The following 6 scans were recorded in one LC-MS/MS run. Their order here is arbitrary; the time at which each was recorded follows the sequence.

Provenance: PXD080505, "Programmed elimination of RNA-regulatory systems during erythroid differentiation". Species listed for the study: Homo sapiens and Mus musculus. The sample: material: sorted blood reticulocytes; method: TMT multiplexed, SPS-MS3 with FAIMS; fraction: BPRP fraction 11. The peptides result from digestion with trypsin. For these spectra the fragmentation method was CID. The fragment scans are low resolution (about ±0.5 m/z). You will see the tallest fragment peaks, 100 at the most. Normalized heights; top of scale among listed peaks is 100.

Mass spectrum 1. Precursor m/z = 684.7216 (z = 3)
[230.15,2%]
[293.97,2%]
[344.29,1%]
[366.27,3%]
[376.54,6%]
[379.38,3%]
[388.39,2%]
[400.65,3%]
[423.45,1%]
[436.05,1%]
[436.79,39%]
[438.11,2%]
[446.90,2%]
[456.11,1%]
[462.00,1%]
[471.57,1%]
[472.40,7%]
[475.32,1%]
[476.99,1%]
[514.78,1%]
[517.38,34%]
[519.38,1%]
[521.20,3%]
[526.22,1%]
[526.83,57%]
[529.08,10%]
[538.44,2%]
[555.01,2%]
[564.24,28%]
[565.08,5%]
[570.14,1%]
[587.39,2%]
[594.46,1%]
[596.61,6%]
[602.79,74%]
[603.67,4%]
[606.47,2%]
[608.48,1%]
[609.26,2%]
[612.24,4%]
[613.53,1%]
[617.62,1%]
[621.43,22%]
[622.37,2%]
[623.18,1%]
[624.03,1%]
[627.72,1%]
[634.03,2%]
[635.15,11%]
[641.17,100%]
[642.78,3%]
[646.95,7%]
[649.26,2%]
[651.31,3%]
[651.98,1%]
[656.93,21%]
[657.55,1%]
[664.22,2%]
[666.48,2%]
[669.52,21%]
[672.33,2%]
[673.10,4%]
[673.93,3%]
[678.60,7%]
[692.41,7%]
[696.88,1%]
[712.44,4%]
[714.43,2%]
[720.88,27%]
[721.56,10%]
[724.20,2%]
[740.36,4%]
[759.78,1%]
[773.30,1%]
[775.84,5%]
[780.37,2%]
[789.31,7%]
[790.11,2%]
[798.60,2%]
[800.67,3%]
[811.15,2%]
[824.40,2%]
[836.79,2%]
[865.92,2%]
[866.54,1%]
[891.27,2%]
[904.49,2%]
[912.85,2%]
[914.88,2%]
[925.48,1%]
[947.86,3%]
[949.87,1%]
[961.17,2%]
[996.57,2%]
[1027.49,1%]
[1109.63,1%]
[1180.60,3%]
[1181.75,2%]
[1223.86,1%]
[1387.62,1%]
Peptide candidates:
1. [TMT6plex]-K[TMT6plex]VADALANAAGHLDDL 99%
What each peak is: b3++ 379.38; b4++ 436.79; b5++ 472.40; b12+++ 526.83; b6++ 529.08; b7++ or b13+++ 564.24; b14+++ 602.79; y5 612.24; b8++ 621.43; b15-H2O+++ 635.15; b15+++ 641.17; y6-H2O 651.31; b9++ 656.93; y6 or b2-NH3 669.52; b10++ 692.41; b11++ 720.88; y7 740.36; y12 1180.60; y12 13C 1181.75
Recorded at 79.6 min

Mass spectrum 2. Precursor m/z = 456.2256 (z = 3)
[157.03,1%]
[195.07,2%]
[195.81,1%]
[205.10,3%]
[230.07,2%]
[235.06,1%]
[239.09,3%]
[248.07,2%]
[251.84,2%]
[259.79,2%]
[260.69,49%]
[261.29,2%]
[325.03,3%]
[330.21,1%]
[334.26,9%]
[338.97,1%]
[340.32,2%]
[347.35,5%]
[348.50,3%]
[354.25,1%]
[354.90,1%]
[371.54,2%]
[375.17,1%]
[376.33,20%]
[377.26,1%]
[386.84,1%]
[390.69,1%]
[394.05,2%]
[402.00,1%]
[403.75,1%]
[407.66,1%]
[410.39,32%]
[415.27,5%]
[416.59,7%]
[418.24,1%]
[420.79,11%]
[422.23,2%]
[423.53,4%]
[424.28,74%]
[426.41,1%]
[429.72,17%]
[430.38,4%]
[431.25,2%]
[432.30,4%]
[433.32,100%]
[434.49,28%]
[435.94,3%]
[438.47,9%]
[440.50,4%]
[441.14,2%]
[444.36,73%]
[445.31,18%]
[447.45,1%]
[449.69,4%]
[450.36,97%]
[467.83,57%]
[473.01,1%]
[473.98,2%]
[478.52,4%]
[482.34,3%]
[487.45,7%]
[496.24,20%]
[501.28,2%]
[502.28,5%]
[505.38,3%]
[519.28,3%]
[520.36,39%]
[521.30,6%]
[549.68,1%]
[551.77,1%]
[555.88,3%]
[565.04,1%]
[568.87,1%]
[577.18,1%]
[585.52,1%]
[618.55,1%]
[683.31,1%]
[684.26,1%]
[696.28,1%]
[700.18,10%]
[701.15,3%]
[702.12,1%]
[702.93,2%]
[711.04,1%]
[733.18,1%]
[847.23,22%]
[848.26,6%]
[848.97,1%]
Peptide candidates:
1. THTMGGDFSGK[TMT6plex] 99%
What each peak is: b2 239.09; y3++ 260.69; y4++ 334.26; b3 340.32; y1 376.33; y1 13C 377.26; b8++ 424.28; y2 433.32; y2 13C 434.49; parent-H2O+++ 450.36; b9++ 467.83; b10++ 496.24; y3-H2O 502.28; y3 520.36; y3 13C 521.30; b7 700.18; b7 13C 701.15; b8 847.23; b8 13C 848.26
Recorded at 10.2 min

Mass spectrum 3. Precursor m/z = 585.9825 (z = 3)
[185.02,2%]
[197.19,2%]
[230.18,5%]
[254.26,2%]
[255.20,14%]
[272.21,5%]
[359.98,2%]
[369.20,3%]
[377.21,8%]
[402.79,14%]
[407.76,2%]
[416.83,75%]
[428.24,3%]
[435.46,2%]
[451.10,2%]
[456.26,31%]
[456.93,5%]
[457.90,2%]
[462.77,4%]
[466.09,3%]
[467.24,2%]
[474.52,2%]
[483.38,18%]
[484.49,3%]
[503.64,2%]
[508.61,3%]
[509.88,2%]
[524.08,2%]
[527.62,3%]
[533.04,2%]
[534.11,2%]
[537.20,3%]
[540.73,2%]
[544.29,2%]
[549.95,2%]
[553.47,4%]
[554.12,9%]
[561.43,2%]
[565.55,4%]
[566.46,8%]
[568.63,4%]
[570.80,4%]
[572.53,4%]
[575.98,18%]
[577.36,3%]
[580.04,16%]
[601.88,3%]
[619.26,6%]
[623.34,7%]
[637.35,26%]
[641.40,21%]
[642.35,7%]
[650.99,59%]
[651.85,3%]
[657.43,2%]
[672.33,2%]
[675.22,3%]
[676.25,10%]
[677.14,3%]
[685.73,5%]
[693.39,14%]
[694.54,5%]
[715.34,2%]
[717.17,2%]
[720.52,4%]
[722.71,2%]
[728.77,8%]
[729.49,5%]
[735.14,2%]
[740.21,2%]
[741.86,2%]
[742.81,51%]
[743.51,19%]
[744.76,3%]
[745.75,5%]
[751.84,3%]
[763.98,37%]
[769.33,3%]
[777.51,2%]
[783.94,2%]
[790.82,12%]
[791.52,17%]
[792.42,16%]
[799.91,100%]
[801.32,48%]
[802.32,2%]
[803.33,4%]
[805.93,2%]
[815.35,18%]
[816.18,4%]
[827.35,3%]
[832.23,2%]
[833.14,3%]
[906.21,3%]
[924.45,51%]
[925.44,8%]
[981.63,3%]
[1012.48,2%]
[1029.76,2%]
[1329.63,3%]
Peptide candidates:
1. [TMT6plex]-PEYGRPSVSAPNPR 99%
What each peak is: y2-NH3 255.20; y2 272.21; y3-NH3 369.20; b5++ 416.83; a2 428.24; b2 456.26; y9++ 462.77; y4 483.38; y4 13C 484.49; y5 554.12; parent-H2O+++ 580.04; b9++ 601.88; b3 619.26; y6-H2O 623.34; b10++ 637.35; y6 641.40; y6 13C 642.35; y12++ 650.99; b4 676.25; b4 13C 677.14; b12++ 742.81; b13++ 791.52; b5-NH3 815.35; b5-NH3 13C 816.18; y8 827.35; y9 924.45; y9 13C 925.44
Recorded at 15.4 min

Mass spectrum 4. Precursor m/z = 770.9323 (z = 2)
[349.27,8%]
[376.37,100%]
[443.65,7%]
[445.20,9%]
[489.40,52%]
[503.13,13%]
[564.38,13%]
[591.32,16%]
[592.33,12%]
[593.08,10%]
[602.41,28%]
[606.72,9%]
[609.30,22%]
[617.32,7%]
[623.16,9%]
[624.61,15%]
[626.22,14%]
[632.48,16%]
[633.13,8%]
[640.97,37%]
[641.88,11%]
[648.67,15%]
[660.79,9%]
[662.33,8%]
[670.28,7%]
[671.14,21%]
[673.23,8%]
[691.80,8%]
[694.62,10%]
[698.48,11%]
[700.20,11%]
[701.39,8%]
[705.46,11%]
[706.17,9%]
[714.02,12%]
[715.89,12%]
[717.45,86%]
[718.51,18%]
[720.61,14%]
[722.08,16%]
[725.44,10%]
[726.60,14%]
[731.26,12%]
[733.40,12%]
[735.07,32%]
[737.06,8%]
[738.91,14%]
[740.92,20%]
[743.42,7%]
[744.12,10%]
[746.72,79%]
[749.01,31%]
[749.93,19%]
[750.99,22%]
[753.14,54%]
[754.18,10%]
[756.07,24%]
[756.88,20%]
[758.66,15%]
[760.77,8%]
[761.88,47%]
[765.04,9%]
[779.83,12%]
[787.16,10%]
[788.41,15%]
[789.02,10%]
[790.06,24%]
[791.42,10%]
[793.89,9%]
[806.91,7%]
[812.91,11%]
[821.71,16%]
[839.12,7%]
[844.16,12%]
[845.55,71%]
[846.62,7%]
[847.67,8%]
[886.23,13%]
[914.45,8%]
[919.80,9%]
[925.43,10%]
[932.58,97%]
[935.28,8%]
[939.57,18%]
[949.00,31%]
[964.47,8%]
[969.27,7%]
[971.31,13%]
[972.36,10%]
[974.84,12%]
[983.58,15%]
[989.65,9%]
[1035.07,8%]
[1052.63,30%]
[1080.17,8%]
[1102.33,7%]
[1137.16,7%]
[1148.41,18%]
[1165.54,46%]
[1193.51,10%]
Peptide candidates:
1. LFSNFSGADLLK[TMT6plex] 99%
What each peak is: y1 376.37; b4-NH3 445.20; y2 489.40; b5-H2O 591.32; y3 602.41; b5 609.30; y10++ 640.97; y4 717.45; y4 13C 718.51; b7 753.14; b7 13C 754.18; parent-H2O++ 761.88; y5 788.41; y6 845.55; y6 13C 846.62; y7 932.58; b9 939.57; b10 1052.63; b11 1165.54; y9 1193.51
Recorded at 75.3 min

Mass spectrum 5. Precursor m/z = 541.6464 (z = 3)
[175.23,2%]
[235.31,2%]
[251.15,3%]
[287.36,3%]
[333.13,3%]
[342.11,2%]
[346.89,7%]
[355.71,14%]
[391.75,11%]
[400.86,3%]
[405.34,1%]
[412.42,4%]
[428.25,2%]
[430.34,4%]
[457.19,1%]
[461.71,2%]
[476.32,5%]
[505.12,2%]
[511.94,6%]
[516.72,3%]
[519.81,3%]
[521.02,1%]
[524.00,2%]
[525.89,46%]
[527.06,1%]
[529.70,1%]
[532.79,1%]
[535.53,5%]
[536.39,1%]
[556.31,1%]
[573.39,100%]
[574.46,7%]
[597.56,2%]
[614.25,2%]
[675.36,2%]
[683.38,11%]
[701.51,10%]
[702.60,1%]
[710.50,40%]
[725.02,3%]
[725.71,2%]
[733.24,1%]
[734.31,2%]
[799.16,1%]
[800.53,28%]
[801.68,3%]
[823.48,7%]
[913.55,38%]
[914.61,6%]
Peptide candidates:
1. [TMT6plex]-SIPSSVIHPAMVR 99%
What each peak is: y1 175.23; y5++ 287.36; y6++ 355.71; b6-H2O++ 391.75; b6++ 400.86; b2 430.34; y4 476.32; b8++ 525.89; y5 573.39; y11++ 597.56; b11++ 675.36; b5-H2O 683.38; b5 701.51; b5 13C 702.60; y6 710.50; b12++ 725.02; b6 800.53; b6 13C 801.68; y7 823.48; b7 913.55; b7 13C 914.61
Recorded at 36.8 min

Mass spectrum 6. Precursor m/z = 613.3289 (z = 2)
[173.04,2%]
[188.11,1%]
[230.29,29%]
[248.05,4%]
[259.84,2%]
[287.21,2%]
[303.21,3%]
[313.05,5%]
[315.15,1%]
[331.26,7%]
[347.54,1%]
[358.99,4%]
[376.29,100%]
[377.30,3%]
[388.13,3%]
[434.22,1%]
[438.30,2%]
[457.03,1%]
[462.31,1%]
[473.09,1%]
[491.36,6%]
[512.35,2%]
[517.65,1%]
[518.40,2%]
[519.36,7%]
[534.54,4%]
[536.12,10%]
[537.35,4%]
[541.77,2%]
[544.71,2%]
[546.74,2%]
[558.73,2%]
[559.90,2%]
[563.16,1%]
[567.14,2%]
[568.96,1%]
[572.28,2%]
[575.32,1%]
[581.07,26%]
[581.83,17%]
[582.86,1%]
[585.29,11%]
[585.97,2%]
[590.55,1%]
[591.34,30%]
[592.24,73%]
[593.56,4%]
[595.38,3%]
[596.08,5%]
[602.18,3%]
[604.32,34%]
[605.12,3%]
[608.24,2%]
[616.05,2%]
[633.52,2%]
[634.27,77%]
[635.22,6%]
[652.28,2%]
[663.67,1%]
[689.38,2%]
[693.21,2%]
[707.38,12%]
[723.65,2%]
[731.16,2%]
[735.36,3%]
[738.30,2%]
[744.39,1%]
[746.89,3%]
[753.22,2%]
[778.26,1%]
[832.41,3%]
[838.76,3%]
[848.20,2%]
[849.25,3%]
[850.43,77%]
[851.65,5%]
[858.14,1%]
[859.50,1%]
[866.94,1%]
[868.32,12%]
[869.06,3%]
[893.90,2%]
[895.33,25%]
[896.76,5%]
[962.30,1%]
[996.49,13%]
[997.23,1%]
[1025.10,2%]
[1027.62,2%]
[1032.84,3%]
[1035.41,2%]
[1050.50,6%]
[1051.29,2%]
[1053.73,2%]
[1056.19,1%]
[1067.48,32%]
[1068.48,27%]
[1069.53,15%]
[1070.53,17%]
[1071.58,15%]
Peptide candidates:
1. [TMT6plex]-TGMDTDK[TMT6plex] 99%
What each peak is: a1 303.21; b1 331.26; y1 376.29; y1 13C 377.30; b2 388.13; b3 519.36; y3 592.24; parent-H2O++ 604.32; b4 634.27; b4 13C 635.22; y4-H2O 689.38; y4 707.38; b5 735.36; b6-H2O 832.41; b6 850.43; y6 895.33
Recorded at 11.1 min